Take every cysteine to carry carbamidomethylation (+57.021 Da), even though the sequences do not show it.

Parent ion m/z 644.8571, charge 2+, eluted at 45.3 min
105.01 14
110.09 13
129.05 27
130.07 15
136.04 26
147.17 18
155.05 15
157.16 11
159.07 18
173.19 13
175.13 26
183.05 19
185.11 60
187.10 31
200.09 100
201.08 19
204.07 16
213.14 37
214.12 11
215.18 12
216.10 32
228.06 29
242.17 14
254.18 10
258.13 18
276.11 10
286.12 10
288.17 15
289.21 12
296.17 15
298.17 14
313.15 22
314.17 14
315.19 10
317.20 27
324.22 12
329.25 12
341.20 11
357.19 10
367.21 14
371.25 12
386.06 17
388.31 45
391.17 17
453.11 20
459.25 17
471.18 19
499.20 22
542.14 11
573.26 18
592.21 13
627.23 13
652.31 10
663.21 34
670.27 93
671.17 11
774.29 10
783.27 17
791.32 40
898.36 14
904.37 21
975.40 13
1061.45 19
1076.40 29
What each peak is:
* 175.13 = y1 +R
* 276.11 = y2 +T
* 592.21 = y5 +ANM
* 663.21 = y6 +A
* 791.32 = y7 +Q
* 904.37 = y8 +I
* 975.40 = y9 +A
* 1076.40 = y10 +T
* 213.14 = b2 +IV
* 314.17 = b3 +T
* 258.13 = y2-H2O
* 774.29 = y7-NH3
* 296.17 = b3-H2O
* 367.21 = b4-H2O
* 185.11 = a2
* 286.12 = a3
* 357.19 = a4
Possible identities:
  IVTAIQAANMTR 99%
Elemental formula: C54H97N17O17S; Monoisotopic mass: 1287.6969 Da; Share of listed intensity explained: 28%; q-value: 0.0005; Residues the ladder does not order: I1-V2, A8-M10

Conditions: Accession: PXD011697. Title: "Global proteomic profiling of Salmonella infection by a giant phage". The sample analysed here came from Salmonella phage SPN3US. Sample details: material: cells; medium: M9CA medium with glucose. Proteolysis: trypsin. MS used: Orbitrap Fusion Lumos. Expect fragment mass errors of up to 0.5 m/z.